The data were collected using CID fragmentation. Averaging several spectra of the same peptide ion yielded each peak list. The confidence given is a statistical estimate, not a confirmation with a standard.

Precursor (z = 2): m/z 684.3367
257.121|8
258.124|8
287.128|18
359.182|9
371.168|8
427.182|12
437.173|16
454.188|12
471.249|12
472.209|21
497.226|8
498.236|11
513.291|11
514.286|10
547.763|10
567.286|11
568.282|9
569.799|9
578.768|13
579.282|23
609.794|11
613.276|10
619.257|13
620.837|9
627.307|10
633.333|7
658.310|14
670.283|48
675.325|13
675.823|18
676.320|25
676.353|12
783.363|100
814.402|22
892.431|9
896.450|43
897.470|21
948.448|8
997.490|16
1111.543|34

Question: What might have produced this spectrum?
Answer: NAANTIIGDEGHR
ID confidence: near certain, 99%

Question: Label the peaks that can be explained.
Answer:
  257.121 b3
  287.128 int. ANT
  371.168 b4
  472.209 b5
  498.236 y4
  547.763 y10-NH3(2+)
  567.286 b6-H2O
  627.307 y12(2+)
  670.283 y6
  675.325 precursor-H2O(2+)
  675.823 precursor-NH3(2+)
  676.320 precursor-NH3(2+) M+1
  783.363 y7
  896.450 y8
  997.490 y9
  1111.543 y10

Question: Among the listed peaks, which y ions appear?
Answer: y4, y6, y7, y8, y9, y10 and y12.

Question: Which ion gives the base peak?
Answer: The ion y7 gives the peak at m/z 783.363; it corresponds to the last 7 residues (IGDEGHR), charge 1+.